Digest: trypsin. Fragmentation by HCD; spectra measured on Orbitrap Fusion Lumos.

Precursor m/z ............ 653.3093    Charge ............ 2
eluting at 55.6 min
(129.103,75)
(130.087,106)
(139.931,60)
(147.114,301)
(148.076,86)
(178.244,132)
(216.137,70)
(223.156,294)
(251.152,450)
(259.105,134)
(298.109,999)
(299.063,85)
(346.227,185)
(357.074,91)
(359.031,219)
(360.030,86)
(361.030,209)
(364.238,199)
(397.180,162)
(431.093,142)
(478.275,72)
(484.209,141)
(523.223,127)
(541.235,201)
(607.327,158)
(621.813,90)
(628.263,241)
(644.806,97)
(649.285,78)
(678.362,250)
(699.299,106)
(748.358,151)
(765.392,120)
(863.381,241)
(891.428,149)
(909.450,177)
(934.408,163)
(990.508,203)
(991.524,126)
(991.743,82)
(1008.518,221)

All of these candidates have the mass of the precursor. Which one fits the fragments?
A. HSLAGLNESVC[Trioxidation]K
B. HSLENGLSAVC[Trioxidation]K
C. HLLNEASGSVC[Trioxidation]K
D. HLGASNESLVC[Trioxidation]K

Answer: C
Matched b and y ion counts: 6 for A, 5 for B, 15 for C and 6 for D.

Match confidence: highly likely
Ion assignments:
298.109  y2+
251.152  b2+
147.114  y1+
223.156  a2+
678.362  b6+
628.263  y6+
1008.518  b10+
990.508  b10-H2O+
541.235  y5+
364.238  b3+
346.227  b3-H2O+
909.450  b9+
397.180  y3+
607.327  b5+
748.358  b7-NH3+
891.428  b9-H2O+
484.209  y4+
523.223  y5-H2O+
765.392  b7+
130.087  y1-NH3+
699.299  y7+
644.806  precursor-NH3++
129.103  y1-H2O+
478.275  b4+